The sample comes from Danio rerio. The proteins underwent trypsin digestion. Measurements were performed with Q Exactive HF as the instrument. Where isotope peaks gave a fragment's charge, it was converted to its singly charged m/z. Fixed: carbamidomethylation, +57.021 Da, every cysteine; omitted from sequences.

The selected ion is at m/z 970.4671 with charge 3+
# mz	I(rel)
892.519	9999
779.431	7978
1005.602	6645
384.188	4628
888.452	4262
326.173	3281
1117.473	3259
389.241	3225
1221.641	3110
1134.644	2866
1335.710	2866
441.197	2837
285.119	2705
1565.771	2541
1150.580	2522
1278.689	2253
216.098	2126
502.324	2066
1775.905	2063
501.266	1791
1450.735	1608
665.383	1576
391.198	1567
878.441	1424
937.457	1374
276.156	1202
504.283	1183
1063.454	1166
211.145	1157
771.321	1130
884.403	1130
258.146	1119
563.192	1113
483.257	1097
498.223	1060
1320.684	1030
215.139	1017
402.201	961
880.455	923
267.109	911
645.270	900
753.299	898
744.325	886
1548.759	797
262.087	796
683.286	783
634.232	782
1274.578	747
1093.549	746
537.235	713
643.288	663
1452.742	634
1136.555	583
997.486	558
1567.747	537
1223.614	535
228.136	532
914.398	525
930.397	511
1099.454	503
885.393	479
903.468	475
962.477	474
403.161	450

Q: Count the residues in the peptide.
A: 26 residues in total.

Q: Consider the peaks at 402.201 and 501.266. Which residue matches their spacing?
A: The separation is 99.065, consistent with valine (V) at residue mass 99.068.

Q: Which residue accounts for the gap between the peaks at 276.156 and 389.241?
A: A difference of 113.085 is observed; it matches leucine or isoleucine (L/I), residue mass 113.084.

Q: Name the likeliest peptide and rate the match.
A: NTSVVCTWDAPLDDGGSEIINYILEK (prob. 99%)

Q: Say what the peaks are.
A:
211.145 internal PL
216.098 b2
228.136 internal IN
258.146 y2-H2O
262.087 internal CT
276.156 y2
285.119 b3-H2O
326.173 internal PLD
384.188 b4-H2O
389.241 y3
391.198 internal INY
402.201 b4
403.161 internal TWD
441.197 internal PLDD
483.257 b5-H2O
498.223 internal PLDDG
501.266 b5
502.324 y4
504.283 internal IINY
563.192 internal CTWD
643.288 b6-H2O
665.383 y5
744.325 b7-H2O
779.431 y6
888.452 y16++
892.519 y7
1005.602 y8
1063.454 b9
1117.473 b10-NH3
1134.644 y9
1278.689 y11
1335.710 y12
1450.735 y13
1548.759 y14-NH3
1565.771 y14
1775.905 y16

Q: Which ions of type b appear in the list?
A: b2, b4, b5 and b9.